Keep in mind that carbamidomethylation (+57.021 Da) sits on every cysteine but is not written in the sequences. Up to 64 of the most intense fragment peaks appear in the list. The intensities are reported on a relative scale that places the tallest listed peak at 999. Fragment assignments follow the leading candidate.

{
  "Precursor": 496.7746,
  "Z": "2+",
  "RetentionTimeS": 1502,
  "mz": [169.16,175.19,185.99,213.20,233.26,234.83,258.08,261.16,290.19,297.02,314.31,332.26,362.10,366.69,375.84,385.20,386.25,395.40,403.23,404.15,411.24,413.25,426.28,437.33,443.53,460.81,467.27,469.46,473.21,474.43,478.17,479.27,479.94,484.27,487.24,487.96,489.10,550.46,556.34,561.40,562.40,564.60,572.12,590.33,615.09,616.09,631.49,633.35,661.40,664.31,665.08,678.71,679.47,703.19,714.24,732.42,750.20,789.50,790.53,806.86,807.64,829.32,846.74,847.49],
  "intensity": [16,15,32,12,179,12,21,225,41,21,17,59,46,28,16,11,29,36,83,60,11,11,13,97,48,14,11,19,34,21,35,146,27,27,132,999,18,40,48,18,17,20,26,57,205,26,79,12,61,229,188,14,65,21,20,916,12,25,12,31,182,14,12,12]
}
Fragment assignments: y3 332.26, y4 403.23, y6 631.49, y7 732.42, y7++ 366.69, b3 362.10, b5 590.33, b6 661.40, y4-NH3 386.25, y5-H2O 484.27, b4-H2O 473.21, a2 233.26, y2 or b2 261.16, p-H2O++ 487.96
Proposed sequence: FITEVAANK
ID confidence: near certain
Other contenders: nothing close
Modified residues: none
Calculated mass: 991.5338 Da
Precursor error: +0.8 ppm
Cleavages seen: 4 of 8
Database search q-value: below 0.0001
Precursor neutral mass: 991.535 Da

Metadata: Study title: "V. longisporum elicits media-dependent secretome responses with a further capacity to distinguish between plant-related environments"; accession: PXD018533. Sample organism: Verticillium longisporum. The sample: strain: Vl43; material: culture supernatant (exoproteome); medium: simulated xylem medium; time: 4 days in test medium after 4 days pre-culture. Proteins were proteolysed with trypsin. Acquisition details: instrument LTQ Orbitrap Velos, fragmentation CID. Low-resolution MS/MS; allow 0.5 m/z on fragment masses.